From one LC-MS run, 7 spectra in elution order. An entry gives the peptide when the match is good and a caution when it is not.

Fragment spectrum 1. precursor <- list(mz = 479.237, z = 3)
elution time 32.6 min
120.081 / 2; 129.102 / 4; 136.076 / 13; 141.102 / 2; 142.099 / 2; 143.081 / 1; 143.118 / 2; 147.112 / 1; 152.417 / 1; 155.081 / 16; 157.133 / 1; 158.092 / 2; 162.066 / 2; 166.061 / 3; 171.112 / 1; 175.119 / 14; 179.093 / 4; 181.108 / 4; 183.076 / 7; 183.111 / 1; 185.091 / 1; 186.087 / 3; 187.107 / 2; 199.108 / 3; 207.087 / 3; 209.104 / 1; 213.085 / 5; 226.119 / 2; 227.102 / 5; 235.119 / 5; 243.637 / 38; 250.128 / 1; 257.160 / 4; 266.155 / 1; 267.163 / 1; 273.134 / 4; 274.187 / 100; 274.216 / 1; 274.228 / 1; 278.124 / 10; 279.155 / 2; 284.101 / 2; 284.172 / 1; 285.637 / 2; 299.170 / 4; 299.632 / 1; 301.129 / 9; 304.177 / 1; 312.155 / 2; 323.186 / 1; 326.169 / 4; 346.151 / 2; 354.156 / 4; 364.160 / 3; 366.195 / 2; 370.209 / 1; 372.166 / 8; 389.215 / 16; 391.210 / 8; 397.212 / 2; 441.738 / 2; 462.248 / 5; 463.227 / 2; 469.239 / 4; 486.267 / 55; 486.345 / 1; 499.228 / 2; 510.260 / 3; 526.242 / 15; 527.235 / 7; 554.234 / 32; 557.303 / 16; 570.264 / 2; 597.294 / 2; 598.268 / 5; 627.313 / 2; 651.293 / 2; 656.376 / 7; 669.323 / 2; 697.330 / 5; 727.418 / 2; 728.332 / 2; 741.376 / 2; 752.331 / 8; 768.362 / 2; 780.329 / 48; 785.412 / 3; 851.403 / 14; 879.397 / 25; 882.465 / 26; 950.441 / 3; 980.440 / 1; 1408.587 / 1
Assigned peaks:
175.119	y1 +R
274.187	y2 +V
389.215	y3 +D
486.267	y4 +P
243.637	y4^2
557.303	y5 +A
279.155	y5^2
656.376	y6 +V
785.412	y7 +E
882.465	y8 +P
441.738	y8^2
510.260	y9^2 +H
627.313	y11^2 +AY
183.076	b2 +(-18.01)-EA
554.234	b5 +AYH
651.293	b6 +P
780.329	b7 +E
879.397	b8 +V
950.441	b9 +A
158.092	y1-17
257.160	y2-17
469.239	y4-17
155.081	a2
226.119	a3
526.242	a5
752.331	a7
851.403	a8
143.081	int. AA
143.118	int. VA-28
171.112	int. VA
185.091	int. PD-28
199.108	int. PE-28
213.085	int. PD
227.102	int. PE
235.119	int. HP
273.134	int. YH-28
301.129	int. YH
312.155	int. PDV
326.169	int. PEV
346.151	int. HPE-18
364.160	int. HPE
372.166	int. AYH
463.227	int. HPEV
136.076	imm. Y
Interpretation: (-18.01)-EAAYHPEVAPDVR (moderate, 75%)

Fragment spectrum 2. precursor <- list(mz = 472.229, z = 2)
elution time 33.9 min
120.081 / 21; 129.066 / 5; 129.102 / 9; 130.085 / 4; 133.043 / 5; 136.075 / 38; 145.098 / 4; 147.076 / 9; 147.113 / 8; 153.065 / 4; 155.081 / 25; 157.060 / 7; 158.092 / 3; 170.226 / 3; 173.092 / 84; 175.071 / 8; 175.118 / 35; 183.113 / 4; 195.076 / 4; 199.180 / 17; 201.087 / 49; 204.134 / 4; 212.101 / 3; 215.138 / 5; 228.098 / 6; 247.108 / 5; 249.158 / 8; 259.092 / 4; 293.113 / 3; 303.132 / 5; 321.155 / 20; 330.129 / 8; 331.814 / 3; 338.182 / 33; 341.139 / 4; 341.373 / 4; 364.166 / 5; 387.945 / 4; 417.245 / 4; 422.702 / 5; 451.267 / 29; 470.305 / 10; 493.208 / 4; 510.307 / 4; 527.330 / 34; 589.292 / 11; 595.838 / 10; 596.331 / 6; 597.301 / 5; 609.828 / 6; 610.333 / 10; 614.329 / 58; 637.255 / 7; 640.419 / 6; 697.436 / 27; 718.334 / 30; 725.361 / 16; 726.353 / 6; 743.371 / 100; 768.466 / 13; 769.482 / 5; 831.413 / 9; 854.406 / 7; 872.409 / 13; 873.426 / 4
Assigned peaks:
175.118	y1 +R
338.182	y2 +Y
451.267	y3 +L
614.329	y4 +Y
743.371	y5 +E
872.409	y6 +E
201.087	b2 +AE
330.129	b3 +E
158.092	y1-17
321.155	y2-17
597.301	y4-17
725.361	y5-18
854.406	y6-18
173.092	a2
259.092	int. EE
293.113	int. EY
136.075	imm. Y
Interpretation: AEEYLYR (very strong, 99%)
Modified residues: none
Backbone bonds with an ion: 6 of 6
Protein match: Matrix metalloproteinase-9 (MMP9, P14780)

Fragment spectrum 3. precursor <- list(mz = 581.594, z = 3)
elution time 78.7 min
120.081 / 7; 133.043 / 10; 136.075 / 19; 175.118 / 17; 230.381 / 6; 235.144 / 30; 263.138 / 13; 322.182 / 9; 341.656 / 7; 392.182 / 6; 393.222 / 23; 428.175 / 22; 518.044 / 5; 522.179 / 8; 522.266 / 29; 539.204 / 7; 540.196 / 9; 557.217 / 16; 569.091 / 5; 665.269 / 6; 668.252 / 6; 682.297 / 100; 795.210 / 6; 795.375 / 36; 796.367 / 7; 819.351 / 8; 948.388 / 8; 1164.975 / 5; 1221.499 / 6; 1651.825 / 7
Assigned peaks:
175.118	y1 +R
322.182	y2 +F
393.222	y3 +A
522.266	y4 +E
682.297	y5 +C(+57.02)
341.656	y5^2
795.375	y6 +I
263.138	b2 +YV
392.182	b3 +E
819.351	b7
948.388	b8 +E
1221.499	b10 +IC(+57.02)
665.269	y5-17
235.144	a2
428.175	int. PTND
557.217	int. PTNDE
120.081	imm. F
133.043	imm. C(cam)
136.075	imm. Y
Interpretation: YVEPTNDEIC(+57.02)EAFR (very strong, 99%)
Modified residues: carbamidomethylation on C10
Backbone bonds with an ion: 9 of 13

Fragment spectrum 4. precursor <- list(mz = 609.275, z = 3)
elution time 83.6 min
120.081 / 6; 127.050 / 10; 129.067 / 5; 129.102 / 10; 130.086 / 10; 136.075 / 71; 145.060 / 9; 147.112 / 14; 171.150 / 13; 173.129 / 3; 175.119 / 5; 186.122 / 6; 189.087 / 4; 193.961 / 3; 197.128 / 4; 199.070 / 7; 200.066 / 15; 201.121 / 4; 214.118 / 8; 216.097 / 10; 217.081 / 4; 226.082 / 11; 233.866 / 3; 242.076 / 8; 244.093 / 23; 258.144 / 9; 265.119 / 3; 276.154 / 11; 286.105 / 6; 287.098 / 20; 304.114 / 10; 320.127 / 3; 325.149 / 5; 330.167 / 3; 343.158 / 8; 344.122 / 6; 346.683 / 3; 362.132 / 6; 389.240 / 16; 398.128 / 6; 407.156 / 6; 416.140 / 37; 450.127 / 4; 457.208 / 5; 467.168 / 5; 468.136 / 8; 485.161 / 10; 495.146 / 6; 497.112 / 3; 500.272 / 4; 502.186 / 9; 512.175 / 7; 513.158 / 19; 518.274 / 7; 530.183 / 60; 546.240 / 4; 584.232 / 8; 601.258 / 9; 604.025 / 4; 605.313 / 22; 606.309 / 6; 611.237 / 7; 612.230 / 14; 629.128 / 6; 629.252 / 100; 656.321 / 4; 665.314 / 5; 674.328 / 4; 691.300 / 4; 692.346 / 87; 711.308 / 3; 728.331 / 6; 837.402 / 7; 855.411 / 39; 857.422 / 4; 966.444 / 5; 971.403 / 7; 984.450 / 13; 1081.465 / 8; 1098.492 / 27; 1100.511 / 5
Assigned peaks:
147.112	y1 +K
276.154	y2 +E
389.240	y3 +L
518.274	y4 +E
605.313	y5 +S
692.346	y6 +S
855.411	y7 +Y
984.450	y8 +E
1098.492	y9 +N
287.098	b2 +(+57.02)-DN
416.140	b3 +E
530.183	b4 +N
629.252	b5 +V
971.403	b8 +VNE
129.102	y1-18
130.086	y1-17
258.144	y2-18
500.272	y4-18
674.328	y6-18
837.402	y7-18
966.444	y8-18
1081.465	y9-17
398.128	b3-18
512.175	b4-18
513.158	b4-17
611.237	b5-18
612.230	b5-17
145.060	a1
502.186	a4
601.258	a5
186.122	int. NV-28
189.087	int. SE-28
199.070	int. SE-18
214.118	int. NV
216.097	int. NE-28
217.081	int. SE
226.082	int. NE-18
244.093	int. NE
286.105	int. SSE-18
304.114	int. SSE
325.149	int. ENV-18
330.167	int. SEL
343.158	int. ENV
407.156	int. NEY
136.075	imm. Y
Interpretation: (+57.02)-DNENVVNEYSSELEK (moderate, 70%)

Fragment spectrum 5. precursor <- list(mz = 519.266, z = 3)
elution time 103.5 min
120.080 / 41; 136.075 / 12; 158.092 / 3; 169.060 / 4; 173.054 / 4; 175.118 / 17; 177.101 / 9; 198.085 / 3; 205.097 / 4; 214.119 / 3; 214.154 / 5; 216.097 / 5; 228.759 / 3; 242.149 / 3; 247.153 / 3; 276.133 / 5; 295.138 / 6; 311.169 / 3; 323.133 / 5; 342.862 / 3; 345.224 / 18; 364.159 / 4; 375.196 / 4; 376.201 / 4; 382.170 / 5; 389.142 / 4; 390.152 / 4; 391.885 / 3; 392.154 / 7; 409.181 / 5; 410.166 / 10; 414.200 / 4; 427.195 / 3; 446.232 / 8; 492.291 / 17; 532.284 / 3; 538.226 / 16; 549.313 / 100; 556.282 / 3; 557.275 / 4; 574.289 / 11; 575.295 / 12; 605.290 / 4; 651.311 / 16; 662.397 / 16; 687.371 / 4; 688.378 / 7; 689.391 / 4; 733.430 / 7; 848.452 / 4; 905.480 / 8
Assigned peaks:
175.118	y1 +R
345.224	y3 +AV
492.291	y4 +F
549.313	y5 +G
662.397	y6 +L
733.430	y7 +A
848.452	y8 +D
905.480	y9 +G
169.060	b2 +(-18.01)-EG
323.133	b4 +GP
410.166	b5 +S
538.226	b6 +Q
651.311	b7 +I
158.092	y1-17
532.284	y5-17
392.154	b5-18
198.085	a3
295.138	a4
382.170	a5
173.054	int. GD
177.101	int. GF-28
205.097	int. GF
214.154	int. QI-28
216.097	int. SQ
242.149	int. QI
276.133	int. GFA
414.200	int. QIGD
120.080	imm. F
Interpretation: (-18.01)-EGGPSQIGDALGFAVR (moderate, 75%)

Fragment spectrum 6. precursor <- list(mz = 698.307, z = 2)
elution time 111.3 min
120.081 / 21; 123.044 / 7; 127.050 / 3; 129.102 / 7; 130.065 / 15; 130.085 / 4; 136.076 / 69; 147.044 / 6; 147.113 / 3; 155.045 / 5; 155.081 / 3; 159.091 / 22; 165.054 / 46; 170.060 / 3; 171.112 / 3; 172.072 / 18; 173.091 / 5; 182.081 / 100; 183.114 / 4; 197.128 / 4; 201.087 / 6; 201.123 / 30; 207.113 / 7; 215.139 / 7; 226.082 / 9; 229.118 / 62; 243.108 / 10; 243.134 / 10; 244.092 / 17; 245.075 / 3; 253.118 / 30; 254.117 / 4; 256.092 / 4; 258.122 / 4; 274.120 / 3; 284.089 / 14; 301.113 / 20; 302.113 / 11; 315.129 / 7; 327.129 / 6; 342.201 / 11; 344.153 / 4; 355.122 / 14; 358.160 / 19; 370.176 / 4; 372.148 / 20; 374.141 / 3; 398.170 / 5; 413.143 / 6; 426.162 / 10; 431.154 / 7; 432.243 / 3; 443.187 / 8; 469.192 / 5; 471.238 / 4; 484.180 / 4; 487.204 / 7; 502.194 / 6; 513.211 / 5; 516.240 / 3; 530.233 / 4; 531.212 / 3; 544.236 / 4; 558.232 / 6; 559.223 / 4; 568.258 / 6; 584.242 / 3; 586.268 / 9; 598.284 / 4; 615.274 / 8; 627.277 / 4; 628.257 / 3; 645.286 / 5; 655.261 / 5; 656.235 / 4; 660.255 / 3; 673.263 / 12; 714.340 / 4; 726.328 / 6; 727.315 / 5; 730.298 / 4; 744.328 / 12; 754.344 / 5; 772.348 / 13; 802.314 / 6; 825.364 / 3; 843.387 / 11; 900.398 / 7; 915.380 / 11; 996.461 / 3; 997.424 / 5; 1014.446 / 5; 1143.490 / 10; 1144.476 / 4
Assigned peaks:
182.081	y1 +Y
253.118	y2 +A
229.118	b2 +VE
342.201	b3 +L
471.238	b4 +E
586.268	b5 +D
772.348	b6 +W
843.387	b7 +A
900.398	b8 +G
1014.446	b9 +N
1143.490	b10 +E
568.258	b5-18
754.344	b6-18
825.364	b7-18
997.424	b9-17
201.123	a2
172.072	int. GN
173.091	int. EA-28
201.087	int. EA
215.139	int. EL-28
226.082	int. NE-18
243.108	int. AGN
243.134	int. EL
244.092	int. NE
245.075	int. ED
258.122	int. WA
274.120	int. DW-28
301.113	int. GNE
302.113	int. DW
315.129	int. NEA
358.160	int. LED
372.148	int. AGNE
413.143	int. EDW-18
431.154	int. EDW
487.204	int. ELED
502.194	int. EDWA
544.236	int. LEDW
136.076	imm. Y
159.091	imm. W
Interpretation: VELEDWAGNEAY (very strong, 99%)
Modified residues: none
Backbone bonds with an ion: 10 of 11
Protein match: Fibrinogen alpha chain (FGA, P02671)

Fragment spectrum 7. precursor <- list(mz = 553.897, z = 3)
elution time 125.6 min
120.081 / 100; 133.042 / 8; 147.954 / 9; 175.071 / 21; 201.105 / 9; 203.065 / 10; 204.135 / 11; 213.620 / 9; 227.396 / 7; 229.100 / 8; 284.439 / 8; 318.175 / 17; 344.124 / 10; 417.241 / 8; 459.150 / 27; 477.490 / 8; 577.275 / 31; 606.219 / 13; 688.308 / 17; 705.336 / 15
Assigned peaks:
204.135	y2 +GK
318.175	y3 +N
417.241	y4 +V
577.275	y5 +C(+57.02)
705.336	y6 +Q
203.065	b2 +DS
688.308	y6-17
175.071	a2
201.105	int. PM-28
229.100	int. PM
344.124	int. PMD
459.150	int. PMDD
606.219	int. PMDDF
120.081	imm. F
133.042	imm. C(cam)
Interpretation: DSPMDDFFQC(+57.02)VNGK (strong, 90%)
Modified residues: carbamidomethylation on C10
Backbone bonds with an ion: 6 of 13
Protein match: Complement factor I (CFI, P05156)

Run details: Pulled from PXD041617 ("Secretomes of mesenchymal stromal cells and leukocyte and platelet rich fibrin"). Organism: Homo sapiens. The protein sample was treated with trypsin for digestion. Fragmentation was carried out by HCD, with LTQ Orbitrap Elite as the instrument.